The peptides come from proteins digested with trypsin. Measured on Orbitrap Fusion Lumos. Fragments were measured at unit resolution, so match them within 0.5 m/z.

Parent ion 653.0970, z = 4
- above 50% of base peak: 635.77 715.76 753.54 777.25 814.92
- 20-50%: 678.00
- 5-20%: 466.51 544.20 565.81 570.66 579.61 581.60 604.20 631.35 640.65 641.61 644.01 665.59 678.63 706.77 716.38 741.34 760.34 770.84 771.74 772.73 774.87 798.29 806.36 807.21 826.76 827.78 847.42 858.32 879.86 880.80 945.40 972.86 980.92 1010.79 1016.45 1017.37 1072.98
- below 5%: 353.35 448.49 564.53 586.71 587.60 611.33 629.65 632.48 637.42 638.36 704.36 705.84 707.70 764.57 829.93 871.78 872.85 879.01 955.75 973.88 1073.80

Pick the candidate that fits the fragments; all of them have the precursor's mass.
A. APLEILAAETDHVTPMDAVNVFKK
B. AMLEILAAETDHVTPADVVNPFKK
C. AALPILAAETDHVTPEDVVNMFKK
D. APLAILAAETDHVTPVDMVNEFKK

The peptide is APLAILAAETDHVTPVDMVNEFKK (D).

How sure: confident, 99%
Peaks accounted for: [(353.35, "b4"), (604.20, "y10++"), (678.00, "y18+++"), (715.76, "y19+++"), (753.54, "y20+++"), (764.57, "y6"), (814.92, "y22+++"), (829.93, "y14++"), (972.86, "b19++"), (980.92, "y17++"), (1016.45, "y18++"), (1072.98, "y19++")]